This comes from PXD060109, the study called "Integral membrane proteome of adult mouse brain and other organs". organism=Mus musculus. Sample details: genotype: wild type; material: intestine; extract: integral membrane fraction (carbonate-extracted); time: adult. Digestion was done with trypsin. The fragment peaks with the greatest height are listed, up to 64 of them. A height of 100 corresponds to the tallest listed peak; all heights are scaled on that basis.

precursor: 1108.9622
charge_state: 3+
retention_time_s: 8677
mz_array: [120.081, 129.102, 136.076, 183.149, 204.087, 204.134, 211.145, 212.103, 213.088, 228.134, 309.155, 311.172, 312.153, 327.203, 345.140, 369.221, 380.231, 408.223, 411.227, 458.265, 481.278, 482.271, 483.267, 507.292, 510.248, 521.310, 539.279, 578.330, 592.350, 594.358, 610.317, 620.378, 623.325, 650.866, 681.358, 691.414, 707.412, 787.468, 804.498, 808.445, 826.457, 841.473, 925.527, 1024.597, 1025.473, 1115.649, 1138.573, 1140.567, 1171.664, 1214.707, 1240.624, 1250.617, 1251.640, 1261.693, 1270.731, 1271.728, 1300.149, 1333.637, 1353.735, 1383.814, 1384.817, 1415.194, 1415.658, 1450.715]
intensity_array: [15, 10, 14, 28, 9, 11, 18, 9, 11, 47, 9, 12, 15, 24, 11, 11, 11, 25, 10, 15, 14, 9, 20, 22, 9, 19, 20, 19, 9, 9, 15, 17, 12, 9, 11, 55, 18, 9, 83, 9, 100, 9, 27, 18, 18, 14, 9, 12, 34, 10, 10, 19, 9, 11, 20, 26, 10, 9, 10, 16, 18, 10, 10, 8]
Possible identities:
* LPPNVVAIPDVVQAATGADILVFVVPHQFIGK, probability 0.90
Modifications: none
Theoretical neutral mass: 3323.8646 Da
Error: +0.1 ppm
Share of listed intensity explained: 72%
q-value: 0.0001
Protein match: Glycerol-3-phosphate dehydrogenase [NAD(+)], cytoplasmic (Gpd1, P13707)
Observed mass: 3323.865 Da
Order taken from the database: L1-P2, P3-V5, P9-V11, Q13-I20, P26-H27, Q28-I30, G31-K32
Peaks accounted for:
120.081: imm. F
129.102: y1-H2O
183.149: a2
204.134: y2
211.145: b2
212.103: internal PN
213.088: internal PD
228.134: internal VQ
309.155: internal PPN
311.172: internal PNV
327.203: internal VVQ
345.140: internal TGAD
408.223: internal PPNV
411.227: internal PDVV
481.278: internal PNVVA
507.292: internal PPNVV
510.248: internal PHQF
521.310: b5
539.279: internal PDVVQ
578.330: internal PPNVVA
592.350: y5
594.358: internal PNVVAI
610.317: internal PDVVQA
620.378: b6
691.414: b7
787.468: b8-NH3
804.498: b8
826.457: y7
925.527: y8
1024.597: y9
1115.649: b11
1171.664: y10
1214.707: b12
1270.731: y11
1271.728: y11 iso1
1383.814: y12
1384.817: y12 iso1